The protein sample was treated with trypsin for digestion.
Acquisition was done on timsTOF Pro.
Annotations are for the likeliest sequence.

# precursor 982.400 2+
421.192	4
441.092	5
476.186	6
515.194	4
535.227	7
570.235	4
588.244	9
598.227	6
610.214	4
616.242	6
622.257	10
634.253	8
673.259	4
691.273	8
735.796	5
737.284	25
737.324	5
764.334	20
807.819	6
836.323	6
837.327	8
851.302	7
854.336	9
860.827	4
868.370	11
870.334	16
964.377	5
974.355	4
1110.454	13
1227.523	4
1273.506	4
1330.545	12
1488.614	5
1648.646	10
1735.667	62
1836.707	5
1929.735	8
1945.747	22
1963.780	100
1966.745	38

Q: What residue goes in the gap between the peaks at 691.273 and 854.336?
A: The spacing of 163.063 matches tyrosine (Y), whose residue mass is 163.063.

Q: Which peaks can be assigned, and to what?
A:
- 1963.78: p
- 1735.67: y15
- 737.28: y6
- 1110.45: y9
- 1330.55: y11
- 622.26: y5
- 1648.65: y14
- 854.34: b8
- 634.25: b6
- 691.27: b7
- 535.23: y4
- 851.30: y7-NH3
- 476.19: b4
- 836.32: b8-H2O
- 616.24: b6-H2O
- 735.80: y13-H2O 2+
- 964.38: y8-NH3
- 1488.61: y13
- 1273.51: y10
- 1227.52: b11
- 673.26: b7-H2O
- 515.19: b5-H2O
- 421.19: y3

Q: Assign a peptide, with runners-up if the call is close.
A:
* EVSC[Carbamidomethyl]GTGYELMDSNNC[Carbamidomethyl]K (almost certain)